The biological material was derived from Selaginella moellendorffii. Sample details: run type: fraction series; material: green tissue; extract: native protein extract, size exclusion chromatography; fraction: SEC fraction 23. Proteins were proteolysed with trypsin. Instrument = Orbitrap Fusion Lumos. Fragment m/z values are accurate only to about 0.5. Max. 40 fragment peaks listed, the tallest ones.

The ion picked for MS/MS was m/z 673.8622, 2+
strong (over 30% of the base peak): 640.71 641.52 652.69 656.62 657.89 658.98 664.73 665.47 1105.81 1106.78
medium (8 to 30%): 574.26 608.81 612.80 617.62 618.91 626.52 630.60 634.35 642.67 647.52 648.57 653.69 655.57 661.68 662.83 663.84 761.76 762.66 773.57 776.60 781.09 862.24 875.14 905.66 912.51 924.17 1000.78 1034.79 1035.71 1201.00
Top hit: LKAEEESNVSIK
Conf.: almost certain, 99%
Calculated mass: 1345.7089 Da
Explained intensity: 38%
Backbone bonds with an ion: 8 of 11
Order not fixed by the main ion series: S7-V9, S10-I11
Peak labels:
647.52 y(6)
776.60 y(7)
905.66 y(8)
1034.79 y(9)
1105.81 y(10)
617.62 y(11)(2+)
1000.78 b(9)
1201.00 b(11)
630.60 y(6)-NH3
664.73 precursor-H2O(2+)
648.57 y(6) iso1
1035.71 y(9) iso1
1106.78 y(10) iso1